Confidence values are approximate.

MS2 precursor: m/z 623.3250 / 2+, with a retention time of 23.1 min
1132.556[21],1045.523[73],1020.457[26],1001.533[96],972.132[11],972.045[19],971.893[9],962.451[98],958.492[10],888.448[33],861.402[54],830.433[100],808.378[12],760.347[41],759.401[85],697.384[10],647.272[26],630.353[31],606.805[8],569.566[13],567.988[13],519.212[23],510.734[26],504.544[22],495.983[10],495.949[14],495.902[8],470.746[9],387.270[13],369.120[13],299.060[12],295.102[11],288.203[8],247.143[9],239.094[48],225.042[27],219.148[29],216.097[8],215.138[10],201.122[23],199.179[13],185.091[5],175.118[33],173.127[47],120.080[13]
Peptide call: SLSQAEQDVLR
Probability: 0.98
Explained intensity: 35%
Backbone bonds with an ion: 8 of 10
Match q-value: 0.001
Taxon: Spironucleus salmonicida
Precursor neutral mass: 1244.635 Da
Stretches of unproven order: S1-L2, Q7-D8
Assigned peaks: {"175.118": "y1", "288.203": "y2", "387.270": "y3", "630.353": "y5", "759.401": "y6", "830.433": "y7", "958.492": "y8", "1045.523": "y9", "201.122": "b2", "470.746": "y8-H2O^2+", "173.127": "a2"}

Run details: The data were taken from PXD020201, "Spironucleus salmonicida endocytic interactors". Sampled organism(s): Spironucleus salmonicida. The sample: extract: native anti-HA co-immunoprecipitation eluate. Proteolysis: trypsin. The mass spectrometer was Orbitrap Fusion Lumos.